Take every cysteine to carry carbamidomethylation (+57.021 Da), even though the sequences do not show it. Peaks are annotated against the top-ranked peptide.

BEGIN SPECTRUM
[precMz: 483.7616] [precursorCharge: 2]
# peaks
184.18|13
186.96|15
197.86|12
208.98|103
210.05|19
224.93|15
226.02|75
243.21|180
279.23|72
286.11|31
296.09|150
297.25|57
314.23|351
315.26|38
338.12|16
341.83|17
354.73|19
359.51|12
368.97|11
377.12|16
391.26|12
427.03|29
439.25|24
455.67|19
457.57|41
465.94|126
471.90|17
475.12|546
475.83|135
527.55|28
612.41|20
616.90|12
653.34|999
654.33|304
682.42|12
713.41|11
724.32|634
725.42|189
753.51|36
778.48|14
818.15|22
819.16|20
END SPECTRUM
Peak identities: y5+ at 653.34, y6+ +A at 724.32, y7++ +K at 427.03, b2+ +NK at 243.21, b3+ +A at 314.23, b2-NH3+ at 226.02, b3-H2O+ at 296.09, b6-NH3+ at 612.41, a3+ at 286.11, precursor-H2O++ at 475.12, y5+ isotope at 654.33, y6+ isotope at 725.42
Peptide call: NKAPAFYR - very likely
Theoretical neutral mass: 965.5083 Da
Mass error: +0.4 ppm
Share of listed intensity explained: 78%
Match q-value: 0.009
From protein: Protein FAM83B (FAM83B, Q5T0W9)
Position in protein: 792-799
Organism: Homo sapiens
Stretches of unproven order: P4-R8

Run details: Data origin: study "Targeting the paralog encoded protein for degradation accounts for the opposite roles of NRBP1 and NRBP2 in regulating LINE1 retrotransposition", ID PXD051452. Organism(s): Homo sapiens. Experimental condition: strain: MCF-7; material: cells; extract: immunoprecipitate, in-gel trypsin digest. Enzyme: trypsin. MS2 resolution: low (0.5 m/z tolerance).